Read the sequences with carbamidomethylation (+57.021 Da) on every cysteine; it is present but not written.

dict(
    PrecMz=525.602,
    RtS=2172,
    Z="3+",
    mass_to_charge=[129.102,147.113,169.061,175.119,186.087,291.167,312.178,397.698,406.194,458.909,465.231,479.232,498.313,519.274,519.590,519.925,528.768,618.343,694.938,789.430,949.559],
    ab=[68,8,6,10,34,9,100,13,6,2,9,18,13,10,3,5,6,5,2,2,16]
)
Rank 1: AEKRGDHYVLN(deam)GSK, 0.90
PTMs: deamidation on N11 | Chemical formula: C67H107N21O23 | Calculated monoisotopic mass: 1573.7849 Da | Share of listed intensity explained: 44% | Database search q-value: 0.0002 | Source protein: Isovaleryl-CoA dehydrogenase, mitochondrial (ivd, Q88FM5) | Neutral mass: 1573.784 Da
Peak labels: 129.102 y1-H2O | 479.232 b8²⁺ | 397.698 b7²⁺ | 519.274 y5 | 291.167 y3 | 147.113 y1 | 528.768 b9²⁺ | 406.194 y4 | 618.343 y6 | 519.925 precursor-NH3³⁺ | 519.590 precursor-H2O³⁺ | 458.909 y12³⁺

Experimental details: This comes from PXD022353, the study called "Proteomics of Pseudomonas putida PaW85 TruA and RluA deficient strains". organism=Pseudomonas putida KT2440. Conditions of this sample: strain: PaW85 (KT2440 isogenic); material: whole cells; genotype: truA deletion; medium: M9 glucose + casamino acids; time: mid-log phase. Enzyme used for proteolysis: trypsin. Analysis was carried out on LTQ Orbitrap XL.